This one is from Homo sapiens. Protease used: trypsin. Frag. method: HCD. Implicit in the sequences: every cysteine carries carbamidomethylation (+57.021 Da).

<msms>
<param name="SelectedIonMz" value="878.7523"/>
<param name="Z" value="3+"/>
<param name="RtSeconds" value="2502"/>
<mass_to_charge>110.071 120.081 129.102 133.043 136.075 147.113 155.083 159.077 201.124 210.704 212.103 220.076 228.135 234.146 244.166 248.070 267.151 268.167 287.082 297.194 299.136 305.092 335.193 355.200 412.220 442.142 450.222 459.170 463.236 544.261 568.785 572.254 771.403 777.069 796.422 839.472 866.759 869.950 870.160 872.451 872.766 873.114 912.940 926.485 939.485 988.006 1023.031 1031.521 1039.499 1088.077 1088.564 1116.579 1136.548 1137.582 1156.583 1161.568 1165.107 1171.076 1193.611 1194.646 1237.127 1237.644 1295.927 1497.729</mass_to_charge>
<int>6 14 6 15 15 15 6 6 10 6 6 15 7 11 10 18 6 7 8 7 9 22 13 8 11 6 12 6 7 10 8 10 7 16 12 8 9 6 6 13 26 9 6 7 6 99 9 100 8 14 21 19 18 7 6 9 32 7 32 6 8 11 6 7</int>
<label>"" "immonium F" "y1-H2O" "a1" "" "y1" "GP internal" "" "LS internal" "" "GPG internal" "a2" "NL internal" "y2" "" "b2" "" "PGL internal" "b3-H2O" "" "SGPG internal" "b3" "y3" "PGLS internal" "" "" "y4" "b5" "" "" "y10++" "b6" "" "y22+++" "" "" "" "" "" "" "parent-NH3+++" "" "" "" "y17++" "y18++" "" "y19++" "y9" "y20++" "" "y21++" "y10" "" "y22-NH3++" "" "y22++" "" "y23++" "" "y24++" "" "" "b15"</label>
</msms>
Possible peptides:
  CSGPGLSPGMVRANLPQSFQVDTSK selected as M+1, probable
Modifications: only the fixed ones; Backbone bonds with an ion: 14 of 24; Species: Homo sapiens; Precursor neutral mass: 2633.235 Da (M+1 peak); Order taken from the database: G9-L15, Q17-V21